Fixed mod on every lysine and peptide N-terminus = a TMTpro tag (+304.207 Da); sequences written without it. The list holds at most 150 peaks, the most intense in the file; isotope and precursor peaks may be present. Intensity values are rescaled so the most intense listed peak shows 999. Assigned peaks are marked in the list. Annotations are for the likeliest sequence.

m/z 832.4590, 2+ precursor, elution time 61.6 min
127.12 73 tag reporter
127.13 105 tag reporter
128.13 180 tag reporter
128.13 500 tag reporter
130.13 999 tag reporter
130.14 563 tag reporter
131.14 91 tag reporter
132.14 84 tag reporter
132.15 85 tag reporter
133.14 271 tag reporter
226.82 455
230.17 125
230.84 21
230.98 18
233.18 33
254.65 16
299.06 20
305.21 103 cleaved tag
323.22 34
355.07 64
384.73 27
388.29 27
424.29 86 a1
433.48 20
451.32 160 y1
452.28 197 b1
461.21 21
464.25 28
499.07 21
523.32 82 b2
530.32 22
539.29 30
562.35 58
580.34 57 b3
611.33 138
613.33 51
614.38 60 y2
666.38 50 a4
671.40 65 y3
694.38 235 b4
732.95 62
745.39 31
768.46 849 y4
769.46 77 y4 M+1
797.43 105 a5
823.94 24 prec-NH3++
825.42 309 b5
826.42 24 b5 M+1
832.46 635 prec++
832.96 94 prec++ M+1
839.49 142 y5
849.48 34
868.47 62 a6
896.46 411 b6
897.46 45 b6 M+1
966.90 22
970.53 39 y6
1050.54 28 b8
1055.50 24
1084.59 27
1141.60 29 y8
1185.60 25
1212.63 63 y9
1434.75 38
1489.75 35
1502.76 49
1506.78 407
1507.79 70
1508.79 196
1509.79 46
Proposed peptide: FAGNMAPGYK
ID confidence: 99%
Modified residues: only the fixed ones
Molecular formula: C64[13C]14H120N14[15N]4O19S
Cleavages seen: 9 of 9
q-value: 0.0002
From protein: trypsin (Bd0035, Q6MRP0)
Protein positions: 148-157

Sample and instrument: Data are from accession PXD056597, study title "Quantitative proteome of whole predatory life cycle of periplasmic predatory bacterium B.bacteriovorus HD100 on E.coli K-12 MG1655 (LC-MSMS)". The biological material was derived from Bdellovibrio bacteriovorus HD100. The sample: strain: HD100 and K-12 MG1655; material: cell pellet; genotype: wild type; medium: Ca/HEPES buffer. The protein sample was treated with trypsin for digestion. Instrument for these spectra: Orbitrap Fusion Lumos.